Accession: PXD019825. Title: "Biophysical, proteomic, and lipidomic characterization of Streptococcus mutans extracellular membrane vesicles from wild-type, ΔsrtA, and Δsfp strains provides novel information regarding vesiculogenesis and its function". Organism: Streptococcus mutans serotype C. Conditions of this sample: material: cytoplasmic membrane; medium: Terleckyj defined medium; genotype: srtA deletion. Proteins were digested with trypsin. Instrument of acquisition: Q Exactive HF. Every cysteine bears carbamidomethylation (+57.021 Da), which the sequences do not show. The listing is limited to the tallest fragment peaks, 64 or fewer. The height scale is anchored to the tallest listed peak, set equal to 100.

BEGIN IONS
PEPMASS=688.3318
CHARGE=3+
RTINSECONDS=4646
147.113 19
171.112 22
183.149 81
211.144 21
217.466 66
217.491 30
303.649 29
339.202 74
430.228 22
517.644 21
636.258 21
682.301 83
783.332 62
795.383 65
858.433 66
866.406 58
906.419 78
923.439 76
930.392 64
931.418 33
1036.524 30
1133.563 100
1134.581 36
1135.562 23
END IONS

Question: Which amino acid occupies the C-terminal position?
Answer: Lysine, written K.

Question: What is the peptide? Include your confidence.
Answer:
- KM(ox)STGDFFPLQINYEEK	99%

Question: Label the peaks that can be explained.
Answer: 1133.56 is y9+, 682.30 is y5+, 183.15 is int PL-CO, 906.42 is y7-NH3+, 923.44 is y7+, 339.20 is int PLQ, 795.38 is y6+, 930.39 is b8+, 783.33 is b7+, 1036.52 is y8+, 211.14 is int PL, 636.26 is b6+, 147.11 is y1+